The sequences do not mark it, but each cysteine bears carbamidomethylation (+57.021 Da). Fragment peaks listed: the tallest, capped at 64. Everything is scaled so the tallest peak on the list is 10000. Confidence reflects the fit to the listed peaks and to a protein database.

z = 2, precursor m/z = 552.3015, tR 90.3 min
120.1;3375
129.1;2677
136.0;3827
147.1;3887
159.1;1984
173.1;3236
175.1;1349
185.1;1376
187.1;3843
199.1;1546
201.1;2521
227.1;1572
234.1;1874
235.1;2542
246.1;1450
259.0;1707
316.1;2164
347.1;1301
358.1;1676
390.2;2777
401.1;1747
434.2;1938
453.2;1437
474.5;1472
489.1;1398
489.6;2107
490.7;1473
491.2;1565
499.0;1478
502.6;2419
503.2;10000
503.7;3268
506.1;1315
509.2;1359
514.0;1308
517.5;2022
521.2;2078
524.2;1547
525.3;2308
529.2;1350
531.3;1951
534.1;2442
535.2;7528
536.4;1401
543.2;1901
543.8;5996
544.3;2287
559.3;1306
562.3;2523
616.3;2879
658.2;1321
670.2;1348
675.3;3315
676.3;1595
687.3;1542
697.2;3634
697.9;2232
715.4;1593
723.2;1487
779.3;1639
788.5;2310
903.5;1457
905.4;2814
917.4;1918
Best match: GEELLQSLSK (0.99)
Chemical formula: C47H82N12O18; Intensity explained: 24%; Bond coverage: 8 of 9; Protein: Stalled ribosome sensor GCN1 (Gcn1, E9PVA8); Protein positions: 2625-2634; Species: Mus musculus; Precursor neutral mass: 1102.588 Da; Residues the ladder does not order: G1-E2
Identified fragments: 129.1 y_1-H2O, 147.1 y_1, 159.1 a_2, 187.1 b_2, 234.1 y_2, 316.1 b_3, 347.1 y_3, 401.1 a_4, 434.2 y_4, 543.2 precursor-H2O^2, 562.3 y_5, 675.3 y_6, 676.3 y_6 iso1, 788.5 y_7, 917.4 y_8

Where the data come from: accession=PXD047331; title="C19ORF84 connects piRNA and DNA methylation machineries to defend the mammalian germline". The analysed material came from Mus musculus. For digestion, trypsin was used. MS2 spectra: HCD, acquired on Orbitrap Fusion Lumos. MS2 resolution: low (0.5 m/z tolerance).